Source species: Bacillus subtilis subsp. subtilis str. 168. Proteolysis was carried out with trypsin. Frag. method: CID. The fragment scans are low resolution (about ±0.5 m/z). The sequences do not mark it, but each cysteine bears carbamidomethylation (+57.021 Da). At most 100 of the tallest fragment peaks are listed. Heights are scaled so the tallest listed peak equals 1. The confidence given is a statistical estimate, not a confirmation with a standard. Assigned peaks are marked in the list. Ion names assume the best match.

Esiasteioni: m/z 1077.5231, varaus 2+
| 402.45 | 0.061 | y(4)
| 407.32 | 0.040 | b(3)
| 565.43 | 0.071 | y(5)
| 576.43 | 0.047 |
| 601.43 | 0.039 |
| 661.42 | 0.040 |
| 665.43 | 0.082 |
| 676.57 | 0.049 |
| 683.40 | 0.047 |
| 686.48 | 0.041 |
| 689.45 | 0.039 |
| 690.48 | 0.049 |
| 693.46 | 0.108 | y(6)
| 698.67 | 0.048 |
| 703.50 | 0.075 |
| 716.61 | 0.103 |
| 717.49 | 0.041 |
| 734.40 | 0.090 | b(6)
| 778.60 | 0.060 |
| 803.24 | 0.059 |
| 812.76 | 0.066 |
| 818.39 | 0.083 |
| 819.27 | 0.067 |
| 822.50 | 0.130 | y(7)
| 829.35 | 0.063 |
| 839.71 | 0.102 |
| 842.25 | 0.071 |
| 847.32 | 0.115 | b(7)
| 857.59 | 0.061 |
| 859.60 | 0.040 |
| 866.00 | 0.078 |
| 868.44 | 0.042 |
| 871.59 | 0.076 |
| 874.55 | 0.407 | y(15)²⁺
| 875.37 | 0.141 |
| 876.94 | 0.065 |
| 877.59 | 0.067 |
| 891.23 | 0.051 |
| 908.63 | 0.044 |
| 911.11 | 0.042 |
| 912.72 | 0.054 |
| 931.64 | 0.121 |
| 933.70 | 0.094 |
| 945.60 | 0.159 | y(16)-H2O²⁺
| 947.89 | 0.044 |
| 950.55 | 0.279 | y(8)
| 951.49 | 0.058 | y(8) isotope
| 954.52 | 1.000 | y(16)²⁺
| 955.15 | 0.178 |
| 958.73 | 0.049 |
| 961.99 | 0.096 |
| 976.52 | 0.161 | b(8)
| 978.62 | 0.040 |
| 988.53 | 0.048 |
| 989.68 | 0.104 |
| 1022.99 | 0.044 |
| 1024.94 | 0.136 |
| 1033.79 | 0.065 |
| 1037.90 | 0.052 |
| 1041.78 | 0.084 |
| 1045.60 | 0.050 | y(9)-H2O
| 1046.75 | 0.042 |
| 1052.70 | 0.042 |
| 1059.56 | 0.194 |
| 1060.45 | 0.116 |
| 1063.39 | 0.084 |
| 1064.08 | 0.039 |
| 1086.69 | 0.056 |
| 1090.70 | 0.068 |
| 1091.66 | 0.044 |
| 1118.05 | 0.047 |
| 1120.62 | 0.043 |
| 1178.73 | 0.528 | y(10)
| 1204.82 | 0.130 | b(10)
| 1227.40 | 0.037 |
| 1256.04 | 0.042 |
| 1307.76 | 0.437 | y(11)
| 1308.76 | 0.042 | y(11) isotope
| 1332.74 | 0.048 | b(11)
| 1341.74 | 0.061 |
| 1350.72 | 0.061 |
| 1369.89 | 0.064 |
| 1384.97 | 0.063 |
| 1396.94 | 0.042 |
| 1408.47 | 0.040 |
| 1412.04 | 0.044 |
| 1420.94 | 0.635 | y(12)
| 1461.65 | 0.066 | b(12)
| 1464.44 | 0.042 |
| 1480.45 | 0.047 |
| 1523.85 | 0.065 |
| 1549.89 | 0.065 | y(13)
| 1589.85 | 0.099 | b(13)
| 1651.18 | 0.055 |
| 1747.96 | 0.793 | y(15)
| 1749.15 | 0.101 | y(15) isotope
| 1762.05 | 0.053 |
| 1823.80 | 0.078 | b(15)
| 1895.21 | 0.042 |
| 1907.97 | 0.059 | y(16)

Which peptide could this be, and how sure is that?
FVCPTELEDLQEQYAALK
Assignment confidence: 0.99

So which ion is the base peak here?
m/z 954.52 corresponds to y(16)²⁺, i.e. the last 16 residues (CPTELEDLQEQYAALK), charge 2+.

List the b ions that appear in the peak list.
b3, b6, b7, b8, b10, b11, b12, b13 and b15.

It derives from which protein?
Alkyl hydroperoxide reductase C (ahpC, P80239), residues 45 to 62.

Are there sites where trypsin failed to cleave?
None present.